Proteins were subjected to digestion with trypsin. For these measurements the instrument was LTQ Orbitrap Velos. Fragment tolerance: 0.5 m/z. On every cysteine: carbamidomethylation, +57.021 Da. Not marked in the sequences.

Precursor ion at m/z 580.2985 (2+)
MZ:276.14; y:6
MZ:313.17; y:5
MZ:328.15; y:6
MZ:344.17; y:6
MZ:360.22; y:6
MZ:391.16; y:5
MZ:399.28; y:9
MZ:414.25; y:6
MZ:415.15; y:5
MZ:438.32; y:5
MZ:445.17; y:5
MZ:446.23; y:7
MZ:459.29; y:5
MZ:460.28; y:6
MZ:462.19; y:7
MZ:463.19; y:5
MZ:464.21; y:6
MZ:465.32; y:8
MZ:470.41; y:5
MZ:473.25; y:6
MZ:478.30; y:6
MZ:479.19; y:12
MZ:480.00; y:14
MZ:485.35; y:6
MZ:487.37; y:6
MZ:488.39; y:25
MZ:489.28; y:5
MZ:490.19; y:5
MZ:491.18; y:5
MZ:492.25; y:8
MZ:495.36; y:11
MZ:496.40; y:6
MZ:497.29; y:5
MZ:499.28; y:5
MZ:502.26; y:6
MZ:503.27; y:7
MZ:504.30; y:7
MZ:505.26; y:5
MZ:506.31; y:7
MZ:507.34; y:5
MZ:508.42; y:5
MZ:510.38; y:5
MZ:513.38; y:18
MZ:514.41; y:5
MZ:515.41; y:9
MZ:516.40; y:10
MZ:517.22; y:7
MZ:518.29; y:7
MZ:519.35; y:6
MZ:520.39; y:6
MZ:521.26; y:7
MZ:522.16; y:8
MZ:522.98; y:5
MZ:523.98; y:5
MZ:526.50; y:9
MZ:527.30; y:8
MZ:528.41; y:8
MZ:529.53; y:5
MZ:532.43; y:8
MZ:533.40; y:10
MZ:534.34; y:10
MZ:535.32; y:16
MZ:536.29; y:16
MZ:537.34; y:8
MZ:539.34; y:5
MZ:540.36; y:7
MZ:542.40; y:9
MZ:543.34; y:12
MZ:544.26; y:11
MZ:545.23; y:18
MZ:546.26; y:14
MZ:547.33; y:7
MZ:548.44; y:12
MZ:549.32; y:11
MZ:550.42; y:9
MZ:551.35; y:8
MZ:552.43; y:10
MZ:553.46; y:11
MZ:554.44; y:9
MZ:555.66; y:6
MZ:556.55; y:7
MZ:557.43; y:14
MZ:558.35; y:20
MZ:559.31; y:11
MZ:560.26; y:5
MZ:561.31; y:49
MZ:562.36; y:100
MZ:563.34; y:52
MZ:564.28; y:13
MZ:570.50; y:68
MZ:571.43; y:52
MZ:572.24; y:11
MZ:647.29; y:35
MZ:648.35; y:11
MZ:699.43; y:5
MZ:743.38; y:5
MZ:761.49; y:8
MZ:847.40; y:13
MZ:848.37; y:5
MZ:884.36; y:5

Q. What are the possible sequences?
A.
- LAQSLANADEK [secure]

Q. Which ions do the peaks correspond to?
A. 647.29 is y6, 488.39 is y9++, 513.38 is b5, 847.40 is y8, 495.36 is b5-H2O, 648.35 is y6 isotope, 462.19 is y4, 276.14 is y2, 848.37 is y8 isotope, 514.41 is b5 isotope, 313.17 is b3, 391.16 is y3, 884.36 is b9

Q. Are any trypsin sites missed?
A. It has none.

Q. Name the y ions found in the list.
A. y2, y3, y4, y6, y8 and y9.